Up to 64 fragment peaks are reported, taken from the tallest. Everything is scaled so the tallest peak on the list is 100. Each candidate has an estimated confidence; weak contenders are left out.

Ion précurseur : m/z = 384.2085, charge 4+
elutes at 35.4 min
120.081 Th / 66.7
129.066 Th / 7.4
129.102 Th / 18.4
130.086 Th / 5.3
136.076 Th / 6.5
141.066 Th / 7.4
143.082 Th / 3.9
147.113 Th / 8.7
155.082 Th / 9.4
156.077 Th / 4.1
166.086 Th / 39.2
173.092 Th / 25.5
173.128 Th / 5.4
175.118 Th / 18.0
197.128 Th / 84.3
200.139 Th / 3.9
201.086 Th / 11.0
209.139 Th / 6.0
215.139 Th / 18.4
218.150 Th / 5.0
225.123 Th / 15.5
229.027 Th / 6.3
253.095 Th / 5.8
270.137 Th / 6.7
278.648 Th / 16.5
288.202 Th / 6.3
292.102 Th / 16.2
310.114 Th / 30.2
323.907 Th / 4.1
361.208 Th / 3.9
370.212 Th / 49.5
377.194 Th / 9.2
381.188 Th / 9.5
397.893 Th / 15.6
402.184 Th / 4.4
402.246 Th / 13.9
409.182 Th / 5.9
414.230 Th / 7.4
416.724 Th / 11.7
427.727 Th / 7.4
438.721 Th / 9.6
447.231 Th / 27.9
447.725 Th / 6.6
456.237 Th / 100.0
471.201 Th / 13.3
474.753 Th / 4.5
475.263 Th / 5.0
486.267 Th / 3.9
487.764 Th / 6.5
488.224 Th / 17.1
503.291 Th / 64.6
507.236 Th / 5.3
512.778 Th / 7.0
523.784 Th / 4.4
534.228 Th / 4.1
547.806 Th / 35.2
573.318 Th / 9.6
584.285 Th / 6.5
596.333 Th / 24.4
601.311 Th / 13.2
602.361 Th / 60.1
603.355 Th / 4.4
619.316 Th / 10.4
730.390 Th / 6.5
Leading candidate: AEAAPPLRPEHFAK (fairly high, 90%)
Elemental formula: C70H108N20O19
Precursor error: -3.3 ppm
Share of listed intensity explained: 21%
Bond coverage: 5 of 13
Protein match: Calmodulin-regulated spectrin-associated protein 1 (CAMSAP1, Q5T5Y3)
Residues: 924-937
Explained peaks:
  120.081 immonium F
  129.102 y1-H2O
  130.086 y1-NH3
  147.113 y1
  173.092 a2
  200.139 y2-H2O
  201.086 b2
  218.150 y2
  397.893 y10(3+)
  547.806 y9(2+)
  596.333 y10(2+)

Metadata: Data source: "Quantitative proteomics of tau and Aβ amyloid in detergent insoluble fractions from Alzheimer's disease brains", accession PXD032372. In terms of species, the sample is from Homo sapiens. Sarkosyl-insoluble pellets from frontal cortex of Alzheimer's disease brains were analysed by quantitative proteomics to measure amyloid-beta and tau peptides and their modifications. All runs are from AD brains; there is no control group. Conditions of this sample: material: frontal cortex; clinical group: Alzheimer's disease. Peptides were generated by digestion with trypsin. The instrument was Orbitrap Eclipse, and the fragmentation method was HCD.